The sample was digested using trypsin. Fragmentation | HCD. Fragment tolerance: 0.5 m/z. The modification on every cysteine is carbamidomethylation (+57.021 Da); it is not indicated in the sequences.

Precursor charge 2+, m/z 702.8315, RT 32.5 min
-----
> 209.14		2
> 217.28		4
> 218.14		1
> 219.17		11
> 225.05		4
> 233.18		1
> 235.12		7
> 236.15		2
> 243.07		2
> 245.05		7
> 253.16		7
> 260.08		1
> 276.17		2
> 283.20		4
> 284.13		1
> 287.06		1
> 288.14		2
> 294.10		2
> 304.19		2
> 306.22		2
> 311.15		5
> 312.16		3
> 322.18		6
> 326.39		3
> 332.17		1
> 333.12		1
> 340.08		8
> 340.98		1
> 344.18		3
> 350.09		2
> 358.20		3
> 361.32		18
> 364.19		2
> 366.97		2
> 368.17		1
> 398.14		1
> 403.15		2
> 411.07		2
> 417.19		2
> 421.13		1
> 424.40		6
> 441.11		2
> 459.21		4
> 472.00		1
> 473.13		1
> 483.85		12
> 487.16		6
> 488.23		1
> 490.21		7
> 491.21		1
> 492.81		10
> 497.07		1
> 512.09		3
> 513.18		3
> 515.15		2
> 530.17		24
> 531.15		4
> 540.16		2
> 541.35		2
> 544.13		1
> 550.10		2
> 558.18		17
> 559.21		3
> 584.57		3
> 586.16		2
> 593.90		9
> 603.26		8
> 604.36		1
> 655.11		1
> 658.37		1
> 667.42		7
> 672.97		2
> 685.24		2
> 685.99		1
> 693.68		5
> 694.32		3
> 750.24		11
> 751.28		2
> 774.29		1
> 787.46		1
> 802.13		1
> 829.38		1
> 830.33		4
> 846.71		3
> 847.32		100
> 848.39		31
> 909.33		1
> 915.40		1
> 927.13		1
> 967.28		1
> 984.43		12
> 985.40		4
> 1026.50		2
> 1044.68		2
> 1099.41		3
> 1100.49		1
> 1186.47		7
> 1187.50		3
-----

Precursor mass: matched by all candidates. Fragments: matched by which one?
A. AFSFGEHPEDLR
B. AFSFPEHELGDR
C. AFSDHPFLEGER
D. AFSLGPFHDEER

Selected: C, AFSDHPFLEGER. Totals of matched b and y ions: 10 for A, 10 for B, 22 for C and 10 for D.

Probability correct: 99%
Assigned peaks: {"y3": 361.32, "y4": 490.21, "y5": 603.26, "y6": 750.24, "y7": 847.32, "y8": 984.43, "y8++": 492.81, "y9": 1099.41, "y10": 1186.47, "y10++": 593.90, "y11++": 667.42, "b2": 219.17, "b5": 558.18, "y3-NH3": 344.18, "y5-NH3": 586.16, "y7-NH3": 830.33, "y8-H2O++": 483.85, "b3-H2O": 288.14, "b5-H2O": 540.16, "a5": 530.17, "y4 M+1": 491.21, "b5 M+1": 559.21, "y5 M+1": 604.36, "y6 M+1": 751.28, "y7 M+1": 848.39, "y8 M+1": 985.40, "y9 M+1": 1100.49, "y10 M+1": 1187.50}